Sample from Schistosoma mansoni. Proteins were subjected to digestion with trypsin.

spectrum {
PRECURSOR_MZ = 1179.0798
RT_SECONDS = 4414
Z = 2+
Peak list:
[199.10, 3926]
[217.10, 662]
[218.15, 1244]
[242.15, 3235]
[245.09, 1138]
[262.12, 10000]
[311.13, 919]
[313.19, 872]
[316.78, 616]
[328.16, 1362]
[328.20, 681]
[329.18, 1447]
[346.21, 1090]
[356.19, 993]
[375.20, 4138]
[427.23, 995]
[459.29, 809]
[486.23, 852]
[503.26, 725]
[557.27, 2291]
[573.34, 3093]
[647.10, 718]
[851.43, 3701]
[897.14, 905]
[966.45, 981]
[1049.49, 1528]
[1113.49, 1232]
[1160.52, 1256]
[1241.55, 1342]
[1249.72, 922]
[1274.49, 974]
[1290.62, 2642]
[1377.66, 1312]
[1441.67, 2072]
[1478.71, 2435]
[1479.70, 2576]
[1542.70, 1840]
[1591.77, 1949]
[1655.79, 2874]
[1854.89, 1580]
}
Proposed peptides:
#1 FNLQAQLTSLQM[Oxidation]DYDNLQAK: 0.99
Mods: oxidation on M12; Calculated mass: 2356.1369 Da; Order taken from the database: F1-N2, A5-Q6, S9-L10, Y14-D15, A19-K20
Annotation: 262.12 b2, 375.20 b3, 851.43 y7, 242.15 internal LQ, 573.34 y5, 1655.79 y14, 1478.71 y13-CH4SO, 557.27 b5-NH3, 1441.67 y12, 1542.70 y13, 1854.89 y16, 1049.49 y9-CH4SO, 329.18 y3-NH3, 328.16 internal QAQ, 1241.55 y10, 1377.66 y12-CH4SO, 218.15 y2, 1113.49 y9, 245.09 b2-NH3, 346.21 y3, 427.23 internal NLQA, 356.19 internal NLQ, 966.45 y8, 313.19 internal LQA, 486.23 b4-NH3, 459.29 y4, 503.26 b4, 328.20 y3-H2O